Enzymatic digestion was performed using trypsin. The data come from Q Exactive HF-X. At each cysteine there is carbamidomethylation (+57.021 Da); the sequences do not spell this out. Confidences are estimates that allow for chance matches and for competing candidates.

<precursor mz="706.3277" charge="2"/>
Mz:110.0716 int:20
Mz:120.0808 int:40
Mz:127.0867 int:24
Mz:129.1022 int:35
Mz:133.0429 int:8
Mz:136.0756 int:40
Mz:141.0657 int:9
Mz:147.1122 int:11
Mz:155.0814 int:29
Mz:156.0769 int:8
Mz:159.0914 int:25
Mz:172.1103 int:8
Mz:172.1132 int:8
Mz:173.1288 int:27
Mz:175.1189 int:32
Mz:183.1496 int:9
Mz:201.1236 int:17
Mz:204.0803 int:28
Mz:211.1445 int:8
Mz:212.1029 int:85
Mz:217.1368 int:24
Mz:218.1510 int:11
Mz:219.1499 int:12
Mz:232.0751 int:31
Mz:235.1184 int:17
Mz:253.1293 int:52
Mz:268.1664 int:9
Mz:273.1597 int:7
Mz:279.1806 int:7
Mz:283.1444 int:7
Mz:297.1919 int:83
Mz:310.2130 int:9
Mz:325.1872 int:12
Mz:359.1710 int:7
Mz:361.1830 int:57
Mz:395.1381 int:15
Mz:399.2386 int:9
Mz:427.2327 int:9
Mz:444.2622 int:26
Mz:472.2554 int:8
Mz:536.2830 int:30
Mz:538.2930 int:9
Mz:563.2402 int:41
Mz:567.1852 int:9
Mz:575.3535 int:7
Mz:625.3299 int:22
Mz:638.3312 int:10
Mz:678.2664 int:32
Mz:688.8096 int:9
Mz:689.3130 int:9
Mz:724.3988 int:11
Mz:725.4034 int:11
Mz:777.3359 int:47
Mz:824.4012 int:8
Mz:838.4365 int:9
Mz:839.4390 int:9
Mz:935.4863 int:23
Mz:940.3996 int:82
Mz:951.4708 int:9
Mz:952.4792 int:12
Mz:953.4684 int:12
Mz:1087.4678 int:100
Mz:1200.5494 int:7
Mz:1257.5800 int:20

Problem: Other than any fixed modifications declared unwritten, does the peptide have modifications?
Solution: The answer is no.

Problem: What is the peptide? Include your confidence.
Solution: GPGLFYVDSDGER (prob. 0.99)

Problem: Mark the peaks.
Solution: y9 1087.4678, b3 212.1029, a4 297.1919, y8 940.3996, y3 361.1830, y7 777.3359, y5 563.2402, imm Y 136.0756, imm F 120.0808, y1 175.1189, y6 678.2664, b2 155.0814, a5 444.2622, a2 127.0867, y11 1257.5800, b4 325.1872, int PGL 268.1664, b5 472.2554, y10 1200.5494